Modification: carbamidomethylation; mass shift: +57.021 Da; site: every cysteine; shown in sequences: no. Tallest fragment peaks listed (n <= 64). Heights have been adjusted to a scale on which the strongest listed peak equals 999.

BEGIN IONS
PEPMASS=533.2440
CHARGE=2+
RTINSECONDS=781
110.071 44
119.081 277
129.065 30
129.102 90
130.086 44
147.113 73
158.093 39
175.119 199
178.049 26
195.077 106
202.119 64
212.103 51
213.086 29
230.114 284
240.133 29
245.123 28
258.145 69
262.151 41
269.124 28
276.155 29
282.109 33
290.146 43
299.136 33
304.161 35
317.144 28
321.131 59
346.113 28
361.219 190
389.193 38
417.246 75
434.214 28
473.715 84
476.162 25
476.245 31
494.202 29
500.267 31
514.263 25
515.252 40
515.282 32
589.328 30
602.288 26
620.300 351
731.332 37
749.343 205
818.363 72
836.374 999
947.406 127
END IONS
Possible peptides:
  TQSESGDVSR	0.99
Error: +0.0 ppm
Share of listed intensity explained: 69%
Bond coverage: 7 of 9
Protein: Lysine-specific demethylase 5A (KDM5A, P29375)
Position in protein: 223-232
Protein's organism: Homo sapiens
Observed mass: 1064.473 Da
Identified fragments:
158.093,y1-NH3
175.119,y1
202.119,a2
212.103,b2-H2O
213.086,b2-NH3
230.114,b2
245.123,y2-NH3
262.151,y2
299.136,b3-H2O
317.144,b3
361.219,y3
473.715,y9-H2O^2+
476.245,y4
515.252,y5-H2O
602.288,y6-H2O
620.300,y6
731.332,y7-H2O
749.343,y7
818.363,y8-H2O
836.374,y8
947.406,y9-NH3

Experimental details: The sample material stems from Homo sapiens. Sample conditions: clinical group: histologically normal; time: adult; material: natural killer cells; extract: SDS-PAGE gel protein fractionation; method: gel fractionation, LTQ Orbitrap Elite; fraction: 05. Protease for the digest: trypsin. Fragmentation type: HCD.